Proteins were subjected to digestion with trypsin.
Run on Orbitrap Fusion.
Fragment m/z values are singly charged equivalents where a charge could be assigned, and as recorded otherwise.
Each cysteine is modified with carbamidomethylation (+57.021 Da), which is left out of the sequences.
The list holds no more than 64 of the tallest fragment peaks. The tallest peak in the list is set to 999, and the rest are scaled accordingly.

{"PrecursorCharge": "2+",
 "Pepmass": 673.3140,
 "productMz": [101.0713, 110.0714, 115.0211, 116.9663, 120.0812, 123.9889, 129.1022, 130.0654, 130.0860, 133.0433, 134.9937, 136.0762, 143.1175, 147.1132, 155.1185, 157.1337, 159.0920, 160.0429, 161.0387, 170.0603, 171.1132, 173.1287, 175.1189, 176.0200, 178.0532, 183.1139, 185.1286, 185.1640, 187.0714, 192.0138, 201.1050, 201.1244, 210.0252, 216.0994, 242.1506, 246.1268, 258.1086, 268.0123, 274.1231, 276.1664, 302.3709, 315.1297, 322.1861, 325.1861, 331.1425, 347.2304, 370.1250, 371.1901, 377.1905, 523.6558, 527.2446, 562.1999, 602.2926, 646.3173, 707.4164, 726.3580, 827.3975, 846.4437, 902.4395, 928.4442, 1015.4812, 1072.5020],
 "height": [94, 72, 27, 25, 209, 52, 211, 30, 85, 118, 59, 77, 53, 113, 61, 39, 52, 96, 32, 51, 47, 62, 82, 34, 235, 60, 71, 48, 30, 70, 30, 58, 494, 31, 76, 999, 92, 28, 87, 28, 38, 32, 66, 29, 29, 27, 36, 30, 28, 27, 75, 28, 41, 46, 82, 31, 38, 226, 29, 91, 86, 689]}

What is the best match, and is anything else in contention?
CIGSTTFQEFR
Assignment confidence: 0.99
Next best: nothing close

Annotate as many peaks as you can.
a2 246.1268 | y9 1072.5020 | imm F 120.0812 | a1 133.0433 | imm Q 101.0713 | int QE 258.1086 | y7 928.4442 | b2 274.1231 | y8 1015.4812 | y1 175.1189 | y2 322.1861 | int IG-CO 143.1175 | int IG 171.1132 | y6 827.3975 | y5 726.3580 | b3 331.1425